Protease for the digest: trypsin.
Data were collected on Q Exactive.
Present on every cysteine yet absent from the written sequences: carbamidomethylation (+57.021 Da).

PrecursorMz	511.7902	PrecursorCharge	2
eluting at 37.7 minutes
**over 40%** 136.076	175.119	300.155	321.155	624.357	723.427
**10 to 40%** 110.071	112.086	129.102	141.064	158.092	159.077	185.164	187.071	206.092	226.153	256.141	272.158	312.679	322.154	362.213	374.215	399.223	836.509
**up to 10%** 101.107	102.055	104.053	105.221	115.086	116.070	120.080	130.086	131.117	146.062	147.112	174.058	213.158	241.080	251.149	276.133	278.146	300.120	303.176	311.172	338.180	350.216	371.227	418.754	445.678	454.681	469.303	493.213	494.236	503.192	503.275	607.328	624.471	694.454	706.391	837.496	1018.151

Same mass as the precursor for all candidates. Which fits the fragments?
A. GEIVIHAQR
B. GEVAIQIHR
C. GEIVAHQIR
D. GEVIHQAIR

GEIVIHAQR, choice A. Series b and y, matched ions: 13 for A, 4 for B, 11 for C and 7 for D.

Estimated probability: 99%
Peaks accounted for:
mz,ion
175.119,y1
303.176,y2
374.215,y3
256.141,y4^2
624.357,y5
312.679,y5^2
723.427,y6
362.213,y6^2
836.509,y7
418.754,y7^2
187.071,b2
300.155,b3
399.223,b4
158.092,y1-NH3
607.328,y5-NH3
706.391,y6-NH3
159.077,a2
272.158,a3
371.227,a4
503.275,p-NH3^2
185.164,int(IV-CO)
213.158,int(IV)
251.149,int(IH)
350.216,int(VIH)
102.055,imm. E
110.071,imm. H
112.086,imm. R-NH3